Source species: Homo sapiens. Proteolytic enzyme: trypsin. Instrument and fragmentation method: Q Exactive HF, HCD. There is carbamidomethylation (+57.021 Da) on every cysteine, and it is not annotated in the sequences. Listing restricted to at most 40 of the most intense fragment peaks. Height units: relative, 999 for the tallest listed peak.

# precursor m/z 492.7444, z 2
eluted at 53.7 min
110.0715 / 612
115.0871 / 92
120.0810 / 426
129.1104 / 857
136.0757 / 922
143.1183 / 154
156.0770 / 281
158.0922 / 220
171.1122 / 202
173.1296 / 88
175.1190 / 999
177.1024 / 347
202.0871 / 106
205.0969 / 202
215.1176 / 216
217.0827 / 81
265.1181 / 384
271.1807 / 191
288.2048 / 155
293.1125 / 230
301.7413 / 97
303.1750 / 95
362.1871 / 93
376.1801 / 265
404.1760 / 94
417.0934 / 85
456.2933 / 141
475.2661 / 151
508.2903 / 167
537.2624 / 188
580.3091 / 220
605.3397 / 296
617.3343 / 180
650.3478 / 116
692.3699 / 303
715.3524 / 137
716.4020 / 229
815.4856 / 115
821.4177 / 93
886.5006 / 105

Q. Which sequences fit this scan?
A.
#1 YESPGIYR 99%

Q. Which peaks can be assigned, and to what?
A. 175.1190 is y1; 136.0757 is Imm-Y; 265.1181 is a2; 692.3699 is y6; 605.3397 is y5; 293.1125 is b2; 158.0922 is y1-NH3; 508.2903 is y4; 303.1750 is y5++; 821.4177 is y7

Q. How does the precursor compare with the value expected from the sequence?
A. The theoretical m/z is 492.7429, which gives an error of +3.0 ppm.

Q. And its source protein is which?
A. VPS10 domain-containing receptor SorCS2 (SORCS2, Q96PQ0), residues 842 to 849.

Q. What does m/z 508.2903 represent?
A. m/z 508.2903 represents y4, namely the last 4 residues (GIYR), charge 1+.